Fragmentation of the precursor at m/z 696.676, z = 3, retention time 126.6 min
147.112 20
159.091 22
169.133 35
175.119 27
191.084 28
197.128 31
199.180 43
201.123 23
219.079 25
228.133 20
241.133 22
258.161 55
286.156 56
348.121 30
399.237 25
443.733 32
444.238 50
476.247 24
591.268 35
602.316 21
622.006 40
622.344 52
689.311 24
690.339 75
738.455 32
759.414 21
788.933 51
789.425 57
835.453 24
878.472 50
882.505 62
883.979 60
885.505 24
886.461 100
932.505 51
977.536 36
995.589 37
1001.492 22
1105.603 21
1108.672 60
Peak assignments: {"y1 +K": 147.112, "y4 +NSQ": 476.247, "y5 +D": 591.268, "y6 +V": 690.339, "y8 +PV": 886.461, "y8^2": 443.733, "y9 +D": 1001.492, "b2 +SM": 219.079, "b3 +E": 348.121, "b6 +IEV": 689.311, "a2": 191.084}
Candidates:
1) SMEIEVLVDADPVVDNSQK [confident, 99%]
Calculated monoisotopic mass: 2087.0093 Da; Intensity explained: 27%; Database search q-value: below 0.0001; From protein: Cytosolic acyl coenzyme A thioester hydrolase (Acot7, Q91V12); Protein's organism: Mus musculus; Neutral mass: 2087.006 Da; Order not fixed by the main ion series: S1-M2, I4-V6, L7-A10, P12-V13, N16-Q18

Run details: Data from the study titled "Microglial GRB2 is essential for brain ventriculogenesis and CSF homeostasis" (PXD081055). In terms of species, the sample is from Mus musculus. Digestion enzyme: trypsin. Instrument = Q Exactive Plus; fragmentation = HCD.